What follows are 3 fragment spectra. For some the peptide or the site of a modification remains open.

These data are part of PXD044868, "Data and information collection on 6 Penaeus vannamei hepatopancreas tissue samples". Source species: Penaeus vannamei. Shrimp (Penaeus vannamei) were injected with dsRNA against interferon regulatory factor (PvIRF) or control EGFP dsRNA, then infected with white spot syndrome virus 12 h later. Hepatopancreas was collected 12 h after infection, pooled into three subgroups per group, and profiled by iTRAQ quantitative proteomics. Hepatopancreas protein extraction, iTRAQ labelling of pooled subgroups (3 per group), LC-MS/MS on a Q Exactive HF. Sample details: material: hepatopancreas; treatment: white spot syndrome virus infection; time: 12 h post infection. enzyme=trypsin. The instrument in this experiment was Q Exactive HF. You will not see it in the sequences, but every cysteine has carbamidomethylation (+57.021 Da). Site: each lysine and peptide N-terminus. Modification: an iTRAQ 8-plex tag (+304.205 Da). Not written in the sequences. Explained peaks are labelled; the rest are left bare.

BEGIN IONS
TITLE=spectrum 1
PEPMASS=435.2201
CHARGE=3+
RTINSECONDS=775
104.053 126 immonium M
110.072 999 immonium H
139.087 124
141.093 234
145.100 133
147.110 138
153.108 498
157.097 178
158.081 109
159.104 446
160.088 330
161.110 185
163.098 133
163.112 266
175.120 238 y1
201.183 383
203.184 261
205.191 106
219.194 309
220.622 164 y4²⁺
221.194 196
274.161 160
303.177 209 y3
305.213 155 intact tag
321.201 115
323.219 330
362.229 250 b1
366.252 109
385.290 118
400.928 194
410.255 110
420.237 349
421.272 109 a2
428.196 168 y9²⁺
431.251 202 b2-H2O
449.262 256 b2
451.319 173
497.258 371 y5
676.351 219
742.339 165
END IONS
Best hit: GSPGGM[Oxidation]GHAGR
How sure: 0.50
Not ruled out: GSP[Oxidation]GGMGHAGR [0.45]
Source protein: Collagen alpha-1(V) chain (C7M84_020993, A0A423SAL8)
Protein positions: 999-1009

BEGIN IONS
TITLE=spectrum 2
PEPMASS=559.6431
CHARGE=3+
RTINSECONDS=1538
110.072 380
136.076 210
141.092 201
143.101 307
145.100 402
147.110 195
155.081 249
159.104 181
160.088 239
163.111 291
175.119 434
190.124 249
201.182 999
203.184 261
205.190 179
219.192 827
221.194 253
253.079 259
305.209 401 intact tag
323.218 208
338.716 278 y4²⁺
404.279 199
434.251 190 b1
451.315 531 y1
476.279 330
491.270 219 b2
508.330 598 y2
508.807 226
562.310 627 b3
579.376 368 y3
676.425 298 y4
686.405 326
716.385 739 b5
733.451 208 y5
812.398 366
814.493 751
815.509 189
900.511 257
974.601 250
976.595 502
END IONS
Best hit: EGAPGPMGPAGK
How sure: 0.99
Source protein: Collagen alpha-1(V) chain (C7M84_020993, A0A423SAL8)
Protein positions: 833-844

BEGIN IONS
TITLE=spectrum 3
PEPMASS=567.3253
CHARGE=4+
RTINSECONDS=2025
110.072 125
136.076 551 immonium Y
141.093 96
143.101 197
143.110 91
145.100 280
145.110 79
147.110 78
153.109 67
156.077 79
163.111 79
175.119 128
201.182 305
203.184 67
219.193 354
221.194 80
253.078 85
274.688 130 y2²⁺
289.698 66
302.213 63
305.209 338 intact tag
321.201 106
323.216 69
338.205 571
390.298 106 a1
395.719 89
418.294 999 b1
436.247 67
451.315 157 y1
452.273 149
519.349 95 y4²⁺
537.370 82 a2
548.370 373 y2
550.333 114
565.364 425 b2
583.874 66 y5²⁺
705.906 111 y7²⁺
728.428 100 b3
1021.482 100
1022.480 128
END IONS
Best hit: LFYQDEEGKPK
How sure: 0.99
Source protein: Collagen alpha-1(V) chain (C7M84_020993, A0A423SAL8)
Protein positions: 128-138